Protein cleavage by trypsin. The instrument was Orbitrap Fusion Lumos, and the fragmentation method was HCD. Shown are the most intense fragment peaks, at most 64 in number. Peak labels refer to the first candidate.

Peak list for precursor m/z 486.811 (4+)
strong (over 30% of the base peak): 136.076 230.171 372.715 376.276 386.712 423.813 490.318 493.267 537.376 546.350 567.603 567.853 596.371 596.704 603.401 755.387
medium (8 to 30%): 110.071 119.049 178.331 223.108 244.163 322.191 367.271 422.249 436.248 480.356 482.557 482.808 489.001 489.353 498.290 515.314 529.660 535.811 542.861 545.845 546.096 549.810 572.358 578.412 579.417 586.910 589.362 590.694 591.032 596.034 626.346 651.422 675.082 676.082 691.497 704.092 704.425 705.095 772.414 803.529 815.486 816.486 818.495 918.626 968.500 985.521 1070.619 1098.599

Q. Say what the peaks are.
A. 376.276: y1+; 367.271: y2++; 423.813: y3++; 480.356: y4++; 537.376: y5++; 586.910: y6++; 515.314: b2+; 322.191: b3++; 772.414: b4+; 386.712: b4++; 436.248: b5++; 985.521: b6+; 493.267: b6++; 549.810: b7++; 498.290: b2-NH3+; 626.346: b3-NH3+; 755.387: b4-NH3+; 968.500: b6-NH3+; 482.557: prec-NH3++++; 230.171: cleaved tag; 482.808: prec-NH3++++ isotope

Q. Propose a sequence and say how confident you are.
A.
1. (+229.16)-REQEVNILK(+229.16)K(+229.16) - secure